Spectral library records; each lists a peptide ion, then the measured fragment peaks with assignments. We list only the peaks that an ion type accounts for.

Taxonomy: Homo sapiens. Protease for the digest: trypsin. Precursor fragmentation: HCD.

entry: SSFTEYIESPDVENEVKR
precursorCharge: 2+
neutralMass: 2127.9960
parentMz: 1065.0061
peak_mz: [120.081, 136.076, 175.071, 175.119, 203.102, 213.087, 221.127, 231.097, 231.114, 249.124, 249.160, 265.119, 275.104, 277.156, 293.113, 303.214, 304.129, 322.140, 360.155, 376.147, 378.166, 394.162, 402.283, 405.177, 406.199, 423.187, 531.327, 534.220, 541.228, 543.282, 552.229, 586.798, 645.368, 687.298, 697.285, 707.859, 715.294, 774.418, 789.400, 800.383, 810.365, 828.379, 853.916, 873.481, 904.437, 939.407, 957.425, 977.980, 988.510, 1044.440, 1056.003, 1068.542, 1085.560, 1154.575, 1172.589, 1283.629, 1301.635, 1414.719, 1577.789, 1706.834]
y: [18, 5, 2, 10, 1, 6, 1, 6, 5, 2, 5, 2, 1, 2, 5, 6, 9, 2, 6, 2, 6, 9, 5, 13, 2, 9, 2, 27, 7, 2, 14, 3, 11, 6, 24, 3, 24, 13, 9, 3, 7, 8, 2, 30, 6, 7, 5, 5, 6, 2, 10, 2, 100, 2, 73, 14, 88, 43, 25, 7]
assignment: ["immonium F", "immonium Y", "b2", "y1", "int TE-CO", "int PD", "int FT-CO", "int TE", "int FT-H2O", "int FT", "int YI-CO", "int EY-CO", "int EY-H2O", "int YI", "int EY", "y2", "b3-H2O", "b3", "int FTE-H2O", "int TEY-H2O", "int FTE", "int TEY", "y3", "b4-H2O", "int EYI", "b4", "y4", "b5-H2O", "int FTEY", "y9²⁺", "b5", "y10²⁺", "y5", "a6", "b6-H2O", "y12²⁺", "b6", "y6", "y13²⁺", "a7", "b7-H2O", "b7", "y14²⁺", "y7", "y15²⁺", "b8-H2O", "b8", "y16²⁺", "y8", "b9", "p-H2O²⁺", "y9-NH3", "y9", "y10-H2O", "y10", "y11-H2O", "y11", "y12", "y13", "y14"]
P(correct): 0.99

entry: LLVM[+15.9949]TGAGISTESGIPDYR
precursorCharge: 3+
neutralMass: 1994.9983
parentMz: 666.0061
peak_mz: [136.076, 158.092, 171.076, 175.119, 185.092, 189.086, 199.180, 203.102, 213.087, 227.175, 231.097, 247.110, 275.634, 321.156, 326.243, 338.182, 377.149, 453.210, 473.279, 533.235, 550.261, 628.316, 646.322, 663.343, 684.376, 695.408, 702.383, 720.367, 741.396, 759.405, 807.399, 854.478, 872.492, 936.442, 941.513]
y: [2, 1, 4, 6, 1, 2, 12, 2, 5, 11, 2, 2, 12, 5, 2, 100, 2, 4, 2, 6, 44, 3, 1, 4, 3, 3, 2, 16, 10, 7, 17, 4, 3, 2, 2]
assignment: ["immonium Y", "y1-NH3", "int ST-H2O", "y1", "int PD-CO", "int ST", "a2", "int TE-CO", "int PD", "b2", "int TE", "int VM[+15.9949]", "y4²⁺", "y2-NH3", "b3", "y2", "int M[+15.9949]TGA", "y3", "b4", "y4-NH3", "y4", "y18³⁺", "y5-NH3", "y5", "b7-H2O", "b8-CH4SO", "b7", "y6", "b8-H2O", "b8", "y7", "b9-H2O", "b9", "y8", "b10-H2O"]
P(correct): 0.99

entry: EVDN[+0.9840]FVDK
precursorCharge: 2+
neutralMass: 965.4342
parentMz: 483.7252
peak_mz: [102.055, 120.081, 129.102, 130.086, 147.113, 201.123, 211.108, 229.118, 231.060, 235.107, 244.129, 245.113, 262.140, 263.103, 312.154, 326.135, 343.198, 361.208, 362.171, 369.668, 378.129, 441.160, 477.195, 508.277, 588.231, 605.292, 623.303, 720.321, 738.330, 837.396]
y: [28, 31, 25, 18, 43, 89, 57, 10, 12, 17, 8, 2, 96, 13, 2, 16, 2, 68, 4, 6, 18, 6, 7, 57, 2, 5, 88, 11, 100, 6]
assignment: ["a1", "immonium F", "y1-H2O", "y1-NH3", "y1", "a2", "b2-H2O", "b2", "int DN[+0.9840]", "int N[+0.9840]F-CO", "y2-H2O", "y2-NH3", "y2", "int N[+0.9840]F", "y5²⁺", "b3-H2O", "y3-H2O", "y3", "int N[+0.9840]FV", "y6²⁺", "int DN[+0.9840]F", "b4-H2O", "int VDN[+0.9840]F", "y4", "b5-H2O", "y5-H2O", "y5", "y6-H2O", "y6", "y7"]
P(correct): 0.99